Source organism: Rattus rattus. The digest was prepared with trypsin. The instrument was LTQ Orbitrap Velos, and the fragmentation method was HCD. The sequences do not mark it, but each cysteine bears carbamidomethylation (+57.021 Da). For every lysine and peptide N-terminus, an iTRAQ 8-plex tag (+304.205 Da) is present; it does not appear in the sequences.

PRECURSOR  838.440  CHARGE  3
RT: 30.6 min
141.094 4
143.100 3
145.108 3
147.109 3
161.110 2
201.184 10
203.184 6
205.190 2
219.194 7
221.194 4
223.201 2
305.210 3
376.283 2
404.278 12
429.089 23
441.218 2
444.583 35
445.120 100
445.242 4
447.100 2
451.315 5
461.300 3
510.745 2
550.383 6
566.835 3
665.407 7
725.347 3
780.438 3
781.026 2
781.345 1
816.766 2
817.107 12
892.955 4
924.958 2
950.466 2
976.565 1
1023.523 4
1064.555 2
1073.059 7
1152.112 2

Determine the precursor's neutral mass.
Mass (neutral) 2512.298 Da, computed as (m/z − 1.00728) × 3.

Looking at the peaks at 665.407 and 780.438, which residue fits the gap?
With a residue mass of 115.027, aspartate (D) matches the gap of 115.031.

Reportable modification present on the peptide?
Yes, this peptide carries oxidation on M3.

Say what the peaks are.
451.315 (y1), 550.383 (y2), 665.407 (y3), 780.438 (y4), 976.565 (y6), 566.835 (y7^2+), 404.278 (b1), 461.300 (b2), 924.958 (b14^2+), 376.283 (a1), 817.107 (prec-CH4SO^3+), 305.210 (intact tag)

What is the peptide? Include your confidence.
VGM(+15.99)VETNSQDRPVDDVK (prob. 99%)

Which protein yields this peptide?
Peptidyl-prolyl cis-trans isomerase (Ppil1, Q4KLI4, Rattus norvegicus), residues 142 to 158.

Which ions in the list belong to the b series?
b1, b2 and b14.

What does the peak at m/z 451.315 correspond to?
mz=451.315; ion=y1; description=the last residue (K), charge 1+